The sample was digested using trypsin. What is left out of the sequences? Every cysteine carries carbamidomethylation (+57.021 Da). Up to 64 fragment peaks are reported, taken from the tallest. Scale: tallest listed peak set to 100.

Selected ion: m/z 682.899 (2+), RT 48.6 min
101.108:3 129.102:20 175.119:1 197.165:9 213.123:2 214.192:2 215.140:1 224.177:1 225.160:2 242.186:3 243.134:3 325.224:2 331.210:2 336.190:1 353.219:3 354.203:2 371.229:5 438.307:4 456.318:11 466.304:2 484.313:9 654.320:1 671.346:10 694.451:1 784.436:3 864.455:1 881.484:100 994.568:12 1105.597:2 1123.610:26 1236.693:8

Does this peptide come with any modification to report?
The answer is no.

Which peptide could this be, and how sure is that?
KIEIPLPNEVGR
Conf.: almost certain

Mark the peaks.
mz,ion
881.48,y8
1123.61,y10
994.57,y9
456.32,a4
671.35,y6
484.31,b4
1236.69,y11
371.23,b3
243.13,int. IE
784.44,y7
101.11,a1
242.19,b2
353.22,b3-H2O
1105.60,y10-H2O
214.19,a2
331.21,y3
466.30,b4-H2O
225.16,b2-NH3
354.20,b3-NH3
224.18,b2-H2O
215.14,int. IE-CO
654.32,y6-NH3
175.12,y1
694.45,b6
864.46,y8-NH3